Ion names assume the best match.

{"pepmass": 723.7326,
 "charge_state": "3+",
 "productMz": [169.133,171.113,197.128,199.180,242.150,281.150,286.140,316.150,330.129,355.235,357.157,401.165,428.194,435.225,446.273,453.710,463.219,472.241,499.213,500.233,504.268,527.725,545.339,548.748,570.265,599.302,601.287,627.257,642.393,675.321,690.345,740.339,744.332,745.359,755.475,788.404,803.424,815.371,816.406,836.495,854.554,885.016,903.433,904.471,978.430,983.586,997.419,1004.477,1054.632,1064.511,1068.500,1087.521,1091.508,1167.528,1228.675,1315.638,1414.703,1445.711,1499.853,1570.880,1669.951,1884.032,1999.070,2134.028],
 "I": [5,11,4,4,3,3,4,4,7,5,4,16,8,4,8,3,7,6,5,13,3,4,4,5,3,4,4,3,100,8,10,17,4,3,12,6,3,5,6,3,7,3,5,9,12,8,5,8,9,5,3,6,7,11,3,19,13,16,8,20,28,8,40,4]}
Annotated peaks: y4 446.273, y5 545.339, y6 642.393, y7 755.475, y8 854.554, y9 983.586, y10 1054.632, y14 1499.853, y15 1570.880, y16 1669.951, y17(2+) 885.016, y18 1884.032, y19 1999.070, b2 171.113, b3 286.140, b4 401.165, b5 500.233, b6 599.302, b13 1315.638, b14 1414.703, a5 472.241, int(PV-28) 169.133, int(PV) 197.128, int(VDD) 330.129
Putative IDs: {"AVDDVVATTDKAEVIPVAVTR": "secure"}
PTMs: none; Molecular formula: C94H161N25O33; Calculated mass: 2168.1689 Da; Intensity explained: 60%; Bond coverage: 13 of 20; Measured neutral mass: 2168.176 Da; Stretches of unproven order: A1-V2, T8-K11, A18-R21

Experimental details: Derived from Arabidopsis thaliana. The sample: strain: Col-0; material: root; treatment: biotin 150 µM, 1 h; extract: streptavidin pull-down of biotinylated proteins. enzyme=trypsin. Measurements were performed with Q Exactive HF as the instrument. Where isotope peaks gave a fragment's charge, it was converted to its singly charged m/z.